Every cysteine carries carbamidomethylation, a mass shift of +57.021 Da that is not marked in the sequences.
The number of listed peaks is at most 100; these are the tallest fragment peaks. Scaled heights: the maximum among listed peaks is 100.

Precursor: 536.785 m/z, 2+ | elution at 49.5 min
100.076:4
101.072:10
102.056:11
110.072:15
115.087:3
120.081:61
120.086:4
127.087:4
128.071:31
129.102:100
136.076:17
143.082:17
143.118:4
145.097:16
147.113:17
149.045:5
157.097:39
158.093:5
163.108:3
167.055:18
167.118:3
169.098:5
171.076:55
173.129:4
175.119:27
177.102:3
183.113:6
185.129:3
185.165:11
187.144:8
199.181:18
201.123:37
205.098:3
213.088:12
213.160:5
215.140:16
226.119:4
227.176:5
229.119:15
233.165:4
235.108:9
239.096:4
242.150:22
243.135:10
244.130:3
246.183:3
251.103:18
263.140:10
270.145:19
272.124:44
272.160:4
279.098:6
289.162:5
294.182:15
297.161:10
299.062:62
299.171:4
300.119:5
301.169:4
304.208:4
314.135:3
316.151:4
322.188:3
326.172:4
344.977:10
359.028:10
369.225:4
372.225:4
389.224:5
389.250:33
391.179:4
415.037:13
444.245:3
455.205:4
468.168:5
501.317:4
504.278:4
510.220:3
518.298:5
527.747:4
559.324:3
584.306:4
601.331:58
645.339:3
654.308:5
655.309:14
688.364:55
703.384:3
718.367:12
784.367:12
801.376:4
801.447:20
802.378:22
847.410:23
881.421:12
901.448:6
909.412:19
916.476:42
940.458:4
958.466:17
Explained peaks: y1 +R = 175.119, y3 +IT = 389.250, y4 +D = 504.278, y5 +P = 601.331, y5++ = 301.169, y6 +S = 688.364, y7 +L = 801.447, y8 +D = 916.476, b2 +GV = 157.097, b3 +D = 272.124, y1-NH3 = 158.093, y3-NH3 = 372.225, y5-NH3 = 584.306, a2 = 129.102, a3 = 244.130, internal SPD = 300.119, internal DLS = 316.151, internal PDI = 326.172
Plausible peptides: {"GVDLSPDITR": 0.99}
Modifications: none
Matched intensity: 34%
Bond coverage: 7 of 9
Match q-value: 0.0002
Observed mass: 1071.555 Da

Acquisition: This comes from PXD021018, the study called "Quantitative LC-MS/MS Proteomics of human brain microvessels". Origin (species): Homo sapiens. Proteins were digested with trypsin. Precursors were fragmented using HCD; instrument: Q Exactive HF.